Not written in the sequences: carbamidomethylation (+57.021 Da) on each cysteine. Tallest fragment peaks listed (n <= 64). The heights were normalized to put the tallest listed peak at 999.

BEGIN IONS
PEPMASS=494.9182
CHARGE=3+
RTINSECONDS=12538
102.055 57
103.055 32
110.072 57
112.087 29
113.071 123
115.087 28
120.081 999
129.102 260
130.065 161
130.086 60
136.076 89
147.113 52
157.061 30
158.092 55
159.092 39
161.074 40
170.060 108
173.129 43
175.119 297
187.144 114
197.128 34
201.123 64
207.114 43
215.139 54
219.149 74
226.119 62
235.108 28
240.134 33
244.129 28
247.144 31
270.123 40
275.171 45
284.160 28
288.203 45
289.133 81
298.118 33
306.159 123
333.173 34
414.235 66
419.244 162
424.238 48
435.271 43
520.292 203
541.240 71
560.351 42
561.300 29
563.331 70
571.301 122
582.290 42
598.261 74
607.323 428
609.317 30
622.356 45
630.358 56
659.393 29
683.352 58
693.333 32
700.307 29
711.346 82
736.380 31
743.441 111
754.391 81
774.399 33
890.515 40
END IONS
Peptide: EWKDGLFSTIMR (prob. 99%)
Formula: C67H103N17O19S
Mass error: -0.6 ppm
Bond coverage: 6 of 11
Organism: Homo sapiens
Order not shown by the fragments: E1-L6
Identified fragments: a1 = 102.055, imm. R-NH3 = 112.087, imm. F = 120.081, y1-NH3 = 158.092, imm. W = 159.092, y1 = 175.119, internal TI-CO = 187.144, internal TI-H2O = 197.128, internal FS-CO = 207.114, internal TI = 215.139, internal FS = 235.108, internal KD = 244.129, y2-NH3 = 289.133, b2-H2O = 298.118, y2 = 306.159, internal KDGL = 414.235, y3 = 419.244, y4 = 520.292, b4-H2O = 541.240, b5-H2O = 598.261, y5 = 607.323, b6-H2O = 711.346, y6-H2O = 736.380, y6 = 754.391

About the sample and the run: Organism of origin: Homo sapiens. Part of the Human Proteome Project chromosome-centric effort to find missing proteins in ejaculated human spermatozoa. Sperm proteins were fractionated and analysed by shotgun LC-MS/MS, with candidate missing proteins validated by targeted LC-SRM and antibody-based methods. Sample conditions: material: ejaculated spermatozoa. Enzyme used for proteolysis: trypsin. Spectra were acquired by HCD fragmentation.